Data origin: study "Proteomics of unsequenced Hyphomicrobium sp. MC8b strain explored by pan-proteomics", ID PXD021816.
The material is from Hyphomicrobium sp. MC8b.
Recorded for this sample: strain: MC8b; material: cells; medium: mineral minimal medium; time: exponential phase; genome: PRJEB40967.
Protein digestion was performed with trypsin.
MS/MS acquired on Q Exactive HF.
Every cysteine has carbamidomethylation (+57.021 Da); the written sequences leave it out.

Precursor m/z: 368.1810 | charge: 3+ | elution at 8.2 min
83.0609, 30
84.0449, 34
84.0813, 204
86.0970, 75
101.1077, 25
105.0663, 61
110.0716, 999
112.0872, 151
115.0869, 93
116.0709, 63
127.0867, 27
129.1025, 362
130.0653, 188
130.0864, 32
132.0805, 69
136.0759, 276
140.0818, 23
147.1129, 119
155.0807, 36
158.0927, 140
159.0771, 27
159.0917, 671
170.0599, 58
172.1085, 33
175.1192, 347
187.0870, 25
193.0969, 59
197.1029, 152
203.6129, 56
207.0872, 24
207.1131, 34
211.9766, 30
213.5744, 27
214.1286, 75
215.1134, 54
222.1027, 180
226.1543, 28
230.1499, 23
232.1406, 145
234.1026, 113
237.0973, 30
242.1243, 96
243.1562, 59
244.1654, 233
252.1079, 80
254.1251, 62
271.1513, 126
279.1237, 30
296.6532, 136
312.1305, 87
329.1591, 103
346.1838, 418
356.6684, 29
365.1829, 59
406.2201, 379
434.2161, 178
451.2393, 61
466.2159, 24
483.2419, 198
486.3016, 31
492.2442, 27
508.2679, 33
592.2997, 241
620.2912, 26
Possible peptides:
#1 GRGYWHNGR (99%)
PTMs: none
Precursor error: -0.4 ppm
Residues whose order the peaks leave open: G1-R2
Fragment matches:
83.0609, 30 = unknown
84.0449, 34 = unknown
84.0813, 204 = unknown
86.0970, 75 = unknown
101.1077, 25 = unknown
105.0663, 61 = unknown
110.0716, 999 = imm(H)
112.0872, 151 = imm(R-NH3)
115.0869, 93 = unknown
116.0709, 63 = unknown
127.0867, 27 = unknown
129.1025, 362 = unknown
130.0653, 188 = unknown
130.0864, 32 = unknown
132.0805, 69 = unknown
136.0759, 276 = imm(Y)
140.0818, 23 = unknown
147.1129, 119 = unknown
155.0807, 36 = unknown
158.0927, 140 = y1-NH3
159.0771, 27 = unknown
159.0917, 671 = imm(W)
170.0599, 58 = unknown
172.1085, 33 = unknown
175.1192, 347 = y1
187.0870, 25 = unknown
193.0969, 59 = unknown
197.1029, 152 = b2-NH3
203.6129, 56 = unknown
207.0872, 24 = unknown
207.1131, 34 = unknown
211.9766, 30 = unknown
213.5744, 27 = unknown
214.1286, 75 = b2
215.1134, 54 = y2-NH3
222.1027, 180 = unknown
226.1543, 28 = unknown
230.1499, 23 = unknown
232.1406, 145 = y2
234.1026, 113 = unknown
237.0973, 30 = unknown
242.1243, 96 = y4^2
243.1562, 59 = a3
244.1654, 233 = unknown
252.1079, 80 = int. HN
254.1251, 62 = b3-NH3
271.1513, 126 = b3
279.1237, 30 = unknown
296.6532, 136 = unknown
312.1305, 87 = unknown
329.1591, 103 = y3-NH3
346.1838, 418 = y3
356.6684, 29 = unknown
365.1829, 59 = unknown
406.2201, 379 = a4
434.2161, 178 = b4
451.2393, 61 = unknown
466.2159, 24 = y4-NH3
483.2419, 198 = y4
486.3016, 31 = unknown
492.2442, 27 = unknown
508.2679, 33 = unknown
592.2997, 241 = a5
620.2912, 26 = b5